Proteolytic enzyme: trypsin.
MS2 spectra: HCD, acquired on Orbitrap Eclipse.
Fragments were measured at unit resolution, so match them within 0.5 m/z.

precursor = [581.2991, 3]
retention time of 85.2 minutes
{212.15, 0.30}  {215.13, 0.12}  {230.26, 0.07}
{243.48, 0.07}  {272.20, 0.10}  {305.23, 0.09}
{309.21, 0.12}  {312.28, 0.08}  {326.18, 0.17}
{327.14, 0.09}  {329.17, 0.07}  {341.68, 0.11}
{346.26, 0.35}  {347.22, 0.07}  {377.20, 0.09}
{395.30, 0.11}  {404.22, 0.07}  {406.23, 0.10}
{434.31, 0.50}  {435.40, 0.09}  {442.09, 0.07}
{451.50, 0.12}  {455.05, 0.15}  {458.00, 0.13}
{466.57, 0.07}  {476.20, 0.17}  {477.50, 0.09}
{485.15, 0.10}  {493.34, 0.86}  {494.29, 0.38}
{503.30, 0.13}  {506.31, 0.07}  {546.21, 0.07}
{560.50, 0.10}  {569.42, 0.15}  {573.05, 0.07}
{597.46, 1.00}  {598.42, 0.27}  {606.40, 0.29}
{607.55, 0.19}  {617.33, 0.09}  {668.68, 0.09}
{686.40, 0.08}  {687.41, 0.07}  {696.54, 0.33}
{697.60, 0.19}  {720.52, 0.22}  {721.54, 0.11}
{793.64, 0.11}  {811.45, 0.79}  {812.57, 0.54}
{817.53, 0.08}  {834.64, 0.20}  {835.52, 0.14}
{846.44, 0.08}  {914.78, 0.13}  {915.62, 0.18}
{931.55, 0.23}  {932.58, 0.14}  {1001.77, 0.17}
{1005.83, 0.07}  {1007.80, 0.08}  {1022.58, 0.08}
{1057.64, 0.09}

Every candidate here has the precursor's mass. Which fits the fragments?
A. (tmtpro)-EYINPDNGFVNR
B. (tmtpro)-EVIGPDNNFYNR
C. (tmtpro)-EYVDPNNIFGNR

C fits best. Number of matched b and y ions: 3 for A, 2 for B and 13 for C.

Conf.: 0.99
Interpreted peaks:
m/z 272.20: y2-17
m/z 329.17: y3-17
m/z 346.26: y3
m/z 434.31: b1
m/z 435.40: b1 M+1
m/z 466.57: y8^2+
m/z 493.34: y4
m/z 494.29: y4 M+1
m/z 569.42: a2
m/z 597.46: b2
m/z 598.42: b2 M+1
m/z 606.40: y5
m/z 696.54: b3
m/z 697.60: b3 M+1
m/z 720.52: y6
m/z 721.54: y6 M+1
m/z 811.45: b4
m/z 812.57: b4 M+1
m/z 817.53: y7-17
m/z 834.64: y7
m/z 835.52: y7 M+1
m/z 931.55: y8
m/z 932.58: y8 M+1
m/z 1022.58: b6